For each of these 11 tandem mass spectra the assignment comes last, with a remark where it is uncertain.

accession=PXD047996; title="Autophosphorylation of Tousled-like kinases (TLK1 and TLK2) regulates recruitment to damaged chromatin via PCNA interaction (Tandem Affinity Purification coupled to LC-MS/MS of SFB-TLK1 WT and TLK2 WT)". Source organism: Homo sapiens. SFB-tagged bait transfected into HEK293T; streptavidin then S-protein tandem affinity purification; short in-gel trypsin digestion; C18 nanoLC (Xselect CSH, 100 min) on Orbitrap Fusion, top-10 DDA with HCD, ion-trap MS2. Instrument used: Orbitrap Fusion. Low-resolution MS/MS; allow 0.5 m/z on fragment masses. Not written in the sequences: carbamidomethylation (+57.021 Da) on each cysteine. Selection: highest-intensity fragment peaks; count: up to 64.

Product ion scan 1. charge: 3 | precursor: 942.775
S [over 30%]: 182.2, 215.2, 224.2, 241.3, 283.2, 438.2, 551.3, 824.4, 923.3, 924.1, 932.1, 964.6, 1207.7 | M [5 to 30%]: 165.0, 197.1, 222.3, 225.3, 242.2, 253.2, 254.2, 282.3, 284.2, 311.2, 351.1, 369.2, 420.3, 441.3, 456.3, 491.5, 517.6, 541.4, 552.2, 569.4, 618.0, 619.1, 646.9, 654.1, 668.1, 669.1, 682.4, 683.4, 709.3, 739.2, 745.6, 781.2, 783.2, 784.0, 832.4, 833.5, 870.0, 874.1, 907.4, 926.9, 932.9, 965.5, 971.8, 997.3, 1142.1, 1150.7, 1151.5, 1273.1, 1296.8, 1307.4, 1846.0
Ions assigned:
182.2	y1
283.2	y2
420.3	b3-H2O
438.2	b3
491.5	y4-H2O
517.6	b9^2
569.4	b11-H3PO4^2
646.9	b12^2
669.1	b6
783.2	b7
784.0	b16-H3PO4^2
832.4	b17-H3PO4^2
923.3	b18-H2O^2
932.1	b18^2
964.6	y9
965.5	y9 isotope
1150.7	b23-H2O^2
Hits: {"RS(ph)NSSGNLHMAGLTASPTPPSSSIITY": 0.40, "RSNS(ph)SGNLHMAGLTASPTPPSSSIITY": 0.30, "RSNSS(ph)GNLHMAGLTASPTPPSSSIITY": 0.25}
The site of the modification is ambiguous.

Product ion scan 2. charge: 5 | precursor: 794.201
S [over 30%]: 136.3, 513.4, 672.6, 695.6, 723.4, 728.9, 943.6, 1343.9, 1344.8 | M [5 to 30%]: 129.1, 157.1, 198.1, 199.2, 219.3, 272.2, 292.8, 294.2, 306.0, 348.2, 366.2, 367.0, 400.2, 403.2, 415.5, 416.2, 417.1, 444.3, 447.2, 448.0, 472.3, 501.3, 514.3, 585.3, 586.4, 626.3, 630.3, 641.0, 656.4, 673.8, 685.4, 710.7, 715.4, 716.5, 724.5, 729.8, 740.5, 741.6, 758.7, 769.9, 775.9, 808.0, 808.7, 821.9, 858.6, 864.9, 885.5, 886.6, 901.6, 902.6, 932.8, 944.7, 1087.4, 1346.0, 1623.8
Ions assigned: -
Hits: no confident match

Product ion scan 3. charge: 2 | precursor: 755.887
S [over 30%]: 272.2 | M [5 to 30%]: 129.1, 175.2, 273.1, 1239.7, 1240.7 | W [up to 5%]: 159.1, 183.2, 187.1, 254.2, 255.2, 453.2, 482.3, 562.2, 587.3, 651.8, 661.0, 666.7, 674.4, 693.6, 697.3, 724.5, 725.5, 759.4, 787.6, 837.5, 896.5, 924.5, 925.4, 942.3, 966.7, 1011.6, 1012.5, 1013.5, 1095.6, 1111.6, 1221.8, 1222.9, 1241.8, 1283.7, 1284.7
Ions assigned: -
Hits: unidentified

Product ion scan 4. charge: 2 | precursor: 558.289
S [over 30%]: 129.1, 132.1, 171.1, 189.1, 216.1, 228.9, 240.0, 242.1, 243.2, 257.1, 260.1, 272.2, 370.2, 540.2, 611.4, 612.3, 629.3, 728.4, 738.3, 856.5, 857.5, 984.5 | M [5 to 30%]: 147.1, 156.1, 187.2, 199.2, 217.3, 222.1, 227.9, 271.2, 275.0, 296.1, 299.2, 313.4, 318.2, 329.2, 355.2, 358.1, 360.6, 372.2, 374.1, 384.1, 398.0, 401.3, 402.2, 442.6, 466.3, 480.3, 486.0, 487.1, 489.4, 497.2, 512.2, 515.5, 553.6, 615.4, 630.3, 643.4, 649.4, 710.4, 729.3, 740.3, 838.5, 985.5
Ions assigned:
129.1	y1-H2O
147.1	y1
216.1	y2-H3PO4
242.1	b2-H2O
243.2	b2-NH3
260.1	b2
296.1	y2-H2O
370.2	b3-H2O
480.3	y4-H2O
487.1	b4
629.3	y5
710.4	y6-H2O
728.4	y6
729.3	y6 isotope
856.5	y7
857.5	y7 isotope
984.5	y8
985.5	y8 isotope
Hits: {"MKKVMIAS(ph)K": 0.99}
Share of listed intensity explained: 39%; Cleavages seen: 5 of 8

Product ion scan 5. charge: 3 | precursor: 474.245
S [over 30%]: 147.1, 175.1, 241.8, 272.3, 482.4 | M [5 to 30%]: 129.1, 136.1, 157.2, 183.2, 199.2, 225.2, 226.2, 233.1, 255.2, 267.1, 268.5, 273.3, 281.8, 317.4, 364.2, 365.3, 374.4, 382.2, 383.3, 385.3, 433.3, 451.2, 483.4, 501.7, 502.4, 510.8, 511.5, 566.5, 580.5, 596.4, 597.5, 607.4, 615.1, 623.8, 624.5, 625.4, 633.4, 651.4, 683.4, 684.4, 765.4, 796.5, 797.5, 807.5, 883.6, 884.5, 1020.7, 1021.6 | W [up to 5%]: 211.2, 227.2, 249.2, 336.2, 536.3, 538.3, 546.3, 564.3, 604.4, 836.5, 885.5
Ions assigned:
129.1	y1-H2O
147.1	y1
272.3	b3
382.2	b4-H2O
502.4	y9-H2O^2
511.5	y9^2
546.3	y4-H2O
564.3	y4
651.4	y5
683.4	b7
684.4	b7 isotope
Hits: {"GDVKLVASSHIS(ph)K": 0.70, "GDVKLVASS(ph)HISK": 0.20}
The site of the modification is ambiguous.

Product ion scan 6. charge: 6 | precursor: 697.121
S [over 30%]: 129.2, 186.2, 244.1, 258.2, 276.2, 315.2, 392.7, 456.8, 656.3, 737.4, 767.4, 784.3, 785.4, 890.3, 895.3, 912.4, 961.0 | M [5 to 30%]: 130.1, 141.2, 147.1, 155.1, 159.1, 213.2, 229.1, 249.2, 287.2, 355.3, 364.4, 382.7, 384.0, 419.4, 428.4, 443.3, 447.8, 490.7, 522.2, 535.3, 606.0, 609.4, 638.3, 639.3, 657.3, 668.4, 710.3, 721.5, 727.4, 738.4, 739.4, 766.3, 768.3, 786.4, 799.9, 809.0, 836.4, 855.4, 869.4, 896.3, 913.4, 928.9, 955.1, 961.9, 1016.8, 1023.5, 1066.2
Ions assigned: -
Hits: unassigned

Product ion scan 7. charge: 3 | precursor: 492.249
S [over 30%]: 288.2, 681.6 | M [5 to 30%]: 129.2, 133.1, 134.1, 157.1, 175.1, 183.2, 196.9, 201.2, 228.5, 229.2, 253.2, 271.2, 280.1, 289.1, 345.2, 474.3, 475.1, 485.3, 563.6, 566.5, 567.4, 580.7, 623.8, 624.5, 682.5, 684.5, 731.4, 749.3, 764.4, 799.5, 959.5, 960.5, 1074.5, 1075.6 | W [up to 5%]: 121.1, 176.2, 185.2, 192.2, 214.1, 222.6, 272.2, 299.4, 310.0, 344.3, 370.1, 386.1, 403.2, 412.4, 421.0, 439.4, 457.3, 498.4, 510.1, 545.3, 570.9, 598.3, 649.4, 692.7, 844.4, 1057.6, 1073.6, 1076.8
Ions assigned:
157.1	y1-H2O
175.1	y1
183.2	b2-NH3
271.2	y2-NH3
288.2	y2
345.2	y3
474.3	y4
545.3	b11-H3PO4^2
Hits: {"AKTYLT(ph)SGVEGLR": 0.50, "AKTYLTS(ph)GVEGLR": 0.25, "AKT(ph)YLTSGVEGLR": 0.20}
The site of the modification is ambiguous.

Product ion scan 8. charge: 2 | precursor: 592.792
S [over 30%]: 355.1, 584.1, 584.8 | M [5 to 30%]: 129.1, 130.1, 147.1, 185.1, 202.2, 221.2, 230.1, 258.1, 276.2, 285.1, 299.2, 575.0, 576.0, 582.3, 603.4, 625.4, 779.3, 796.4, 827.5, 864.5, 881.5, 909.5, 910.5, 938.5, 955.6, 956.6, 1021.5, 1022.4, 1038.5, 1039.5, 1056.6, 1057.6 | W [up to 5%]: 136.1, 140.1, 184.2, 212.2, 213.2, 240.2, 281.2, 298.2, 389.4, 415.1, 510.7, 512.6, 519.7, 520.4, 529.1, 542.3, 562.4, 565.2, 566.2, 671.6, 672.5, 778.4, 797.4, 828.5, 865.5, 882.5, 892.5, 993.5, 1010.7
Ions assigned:
129.1	y1-H2O
136.1	immonium Y
147.1	y1
202.2	a2
212.2	b2-H2O
213.2	b2-NH3
230.1	b2
258.1	y2-H2O
276.2	y2
389.4	y3
584.1	p-H2O^2
778.4	b6-H2O
779.3	b6-NH3
796.4	b6
797.4	b6 isotope
881.5	a7
892.5	b7-NH3
909.5	b7
910.5	b7 isotope
938.5	y7-NH3
955.6	y7
956.6	y7 isotope
1021.5	b8-NH3
1022.4	b8-NH3 isotope
1038.5	b8
1056.6	y8
1057.6	y8 isotope
Hits: {"KTVHS(ph)YLEK": 0.45, "KVCT(ph)NIIEK": 0.15}
More than one peptide fits the precursor and some of the fragments.

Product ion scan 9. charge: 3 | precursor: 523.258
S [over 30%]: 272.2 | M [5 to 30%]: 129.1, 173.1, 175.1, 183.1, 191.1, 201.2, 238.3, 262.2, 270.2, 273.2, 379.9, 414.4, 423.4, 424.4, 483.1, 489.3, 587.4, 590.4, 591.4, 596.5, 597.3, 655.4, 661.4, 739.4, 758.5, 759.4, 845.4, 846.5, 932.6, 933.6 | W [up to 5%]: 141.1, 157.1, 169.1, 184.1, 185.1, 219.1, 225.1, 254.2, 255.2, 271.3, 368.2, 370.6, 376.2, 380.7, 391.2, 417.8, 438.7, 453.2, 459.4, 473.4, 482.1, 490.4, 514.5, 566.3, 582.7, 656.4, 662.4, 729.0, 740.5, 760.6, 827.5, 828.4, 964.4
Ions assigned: -
Hits: unknown

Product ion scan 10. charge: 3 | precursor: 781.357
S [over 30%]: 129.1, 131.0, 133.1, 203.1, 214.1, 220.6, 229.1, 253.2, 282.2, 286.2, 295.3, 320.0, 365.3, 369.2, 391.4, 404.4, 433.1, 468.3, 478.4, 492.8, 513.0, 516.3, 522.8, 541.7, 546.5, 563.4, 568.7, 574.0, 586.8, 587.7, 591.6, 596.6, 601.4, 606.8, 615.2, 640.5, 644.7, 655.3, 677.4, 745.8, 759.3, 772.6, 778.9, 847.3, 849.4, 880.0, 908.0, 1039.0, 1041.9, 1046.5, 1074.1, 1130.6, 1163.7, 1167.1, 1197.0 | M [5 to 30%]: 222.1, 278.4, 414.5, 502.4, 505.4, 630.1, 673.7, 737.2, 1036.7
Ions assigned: -
Hits: unidentified

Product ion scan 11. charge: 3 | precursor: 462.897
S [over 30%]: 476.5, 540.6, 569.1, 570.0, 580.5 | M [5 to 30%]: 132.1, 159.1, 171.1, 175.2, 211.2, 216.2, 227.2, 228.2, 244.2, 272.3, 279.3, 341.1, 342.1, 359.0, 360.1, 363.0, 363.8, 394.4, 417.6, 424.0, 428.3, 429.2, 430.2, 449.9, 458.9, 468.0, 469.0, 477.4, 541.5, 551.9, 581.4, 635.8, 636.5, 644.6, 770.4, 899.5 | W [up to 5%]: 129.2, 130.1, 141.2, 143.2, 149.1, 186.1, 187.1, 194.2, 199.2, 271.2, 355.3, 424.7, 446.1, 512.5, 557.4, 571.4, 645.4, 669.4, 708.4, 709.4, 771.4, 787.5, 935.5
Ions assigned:
130.1	y1-NH3
175.2	y3^2
199.2	b2-NH3
216.2	b2
476.5	b8^2
770.4	b7
771.4	b7 isotope
Hits: {"QSLTRLAT(ph)SMAK": 0.40, "QSLTRLATS(ph)MAK": 0.20}
The site of the modification is ambiguous.